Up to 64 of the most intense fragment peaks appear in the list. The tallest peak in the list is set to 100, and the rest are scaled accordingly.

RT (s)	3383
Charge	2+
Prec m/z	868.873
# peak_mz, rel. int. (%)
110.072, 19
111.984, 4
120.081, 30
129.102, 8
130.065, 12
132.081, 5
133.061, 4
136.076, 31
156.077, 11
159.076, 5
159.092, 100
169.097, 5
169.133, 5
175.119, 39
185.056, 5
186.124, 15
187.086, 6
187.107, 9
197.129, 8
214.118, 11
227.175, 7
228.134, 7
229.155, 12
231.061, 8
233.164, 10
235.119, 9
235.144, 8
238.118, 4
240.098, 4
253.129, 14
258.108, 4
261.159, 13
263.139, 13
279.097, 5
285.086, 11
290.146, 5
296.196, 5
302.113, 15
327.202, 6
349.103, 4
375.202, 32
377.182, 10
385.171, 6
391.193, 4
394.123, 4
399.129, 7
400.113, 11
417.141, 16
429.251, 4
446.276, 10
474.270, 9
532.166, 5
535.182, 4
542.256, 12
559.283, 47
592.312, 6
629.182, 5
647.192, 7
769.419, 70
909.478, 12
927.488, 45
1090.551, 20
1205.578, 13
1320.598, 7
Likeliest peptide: DDWDDYGTPLPATDR 0.99
Order taken from the database: G7-T8, P9-L10, P11-A12
Peak assignments: 136.08 is Imm-Y | 159.08 is int GT | 159.09 is Imm-W | 169.10 is int PA | 175.12 is y1 | 231.06 is b2 | 279.10 is int DY | 290.15 is y2 | 302.11 is int DW | 385.17 is int PATD | 391.19 is y3 | 394.12 is int DDY | 399.13 is b3-H2O | 417.14 is b3 | 532.17 is b4 | 542.26 is y5-NH3 | 559.28 is y5 | 629.18 is b5-H2O | 647.19 is b5 | 769.42 is y7 | 909.48 is y9-H2O | 927.49 is y9 | 1090.55 is y10 | 1205.58 is y11 | 1320.60 is y12

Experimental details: The sample is from Synechococcus elongatus PCC 7942 = FACHB-805. Isolated thylakoid membranes digested in-solution with trypsin (Rapigest, ammonium bicarbonate), C18 StageTip desalting; nanoLC-MS/MS on a Q Exactive in data-dependent top-10 mode; label-free quantification in Progenesis QI. Sample details: strain: PCC 7942; material: isolated thylakoid membranes; genotype: wild type; medium: BG11; treatment: growth light (40 µmol photons m-2 s-1); time: 14 days. Enzyme used for proteolysis: trypsin. Note that the instrument was Q Exactive.